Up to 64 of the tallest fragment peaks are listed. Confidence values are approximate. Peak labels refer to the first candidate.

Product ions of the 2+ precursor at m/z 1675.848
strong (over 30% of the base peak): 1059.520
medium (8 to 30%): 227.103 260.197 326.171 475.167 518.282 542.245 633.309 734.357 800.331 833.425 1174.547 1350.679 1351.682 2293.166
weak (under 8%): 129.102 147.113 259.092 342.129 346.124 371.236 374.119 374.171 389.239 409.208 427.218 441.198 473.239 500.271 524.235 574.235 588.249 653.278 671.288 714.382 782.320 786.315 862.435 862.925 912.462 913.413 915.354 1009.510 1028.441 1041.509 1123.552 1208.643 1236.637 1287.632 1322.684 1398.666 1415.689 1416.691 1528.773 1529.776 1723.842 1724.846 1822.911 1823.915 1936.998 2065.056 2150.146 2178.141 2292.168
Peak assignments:
| m/z | ion |
|---|---|
| 1059.520 | y9 |
| 518.282 | y4 |
| 734.357 | y6 |
| 1351.682 | b12 isotope |
| 1350.679 | b12 |
| 1174.547 | y10 |
| 833.425 | y7 |
| 633.309 | y5 |
| 542.245 | PEVTD internal |
| 260.197 | y2 |
| 326.171 | IDP internal |
| 227.103 | PE internal |
| 475.167 | TDEE internal |
| 371.236 | b3 |
| 1724.846 | b15 isotope |
| 500.271 | y4-H2O |
| 1236.637 | b11 |
| 147.113 | y1 |
| 1041.509 | y9-H2O |
| 389.239 | y3 |
| 1287.632 | y11 |
| 671.288 | PEVTDE internal |
| 1208.643 | a11 |
| 342.129 | DPE internal |
| 1723.842 | b15 |
| 1123.552 | b10 |
| 862.435 | b8 |
| 374.119 | DEE internal |
| 259.092 | EE internal |
| 441.198 | DPEV internal |
| 374.171 | PFE internal |
| 129.102 | y1-H2O |
| 427.218 | PEVT internal |
| 1823.915 | b16 isotope |
| 1529.776 | y13 isotope |
| 1322.684 | a12 |
| 2292.168 | b20 |
| 1398.666 | y12-NH3 |
| 1528.773 | y13 |
| 1009.510 | b9 |
| 473.239 | PFEV internal |
| 1822.911 | b16 |
| 1416.691 | y12 isotope |
| 346.124 | TDE internal |
| 714.382 | PFEVLQ internal |
| 1415.689 | y12 |
Possible peptides: {"LTRPGSSYFNLNPFEVLQIDPEVTDEEIK": "confident"}
Mods: none
Molecular formula: C151H232N36O50
Calculated mass: 3349.6718 Da
Share of listed intensity explained: 84%
Source protein: DnaJ homolog subfamily C member 8 (DNAJC8, O75937)
Species: Homo sapiens
Order not shown by the fragments: L1-R3, P4-Y8, P13-E15, P21-E22

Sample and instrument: The origin of the sample is Homo sapiens. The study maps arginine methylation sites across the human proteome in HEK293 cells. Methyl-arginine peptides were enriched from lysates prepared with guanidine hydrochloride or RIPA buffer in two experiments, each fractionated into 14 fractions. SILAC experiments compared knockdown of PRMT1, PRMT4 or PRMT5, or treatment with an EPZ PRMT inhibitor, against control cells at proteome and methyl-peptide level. Enzyme used for proteolysis: trypsin. For these spectra the fragmentation method was HCD.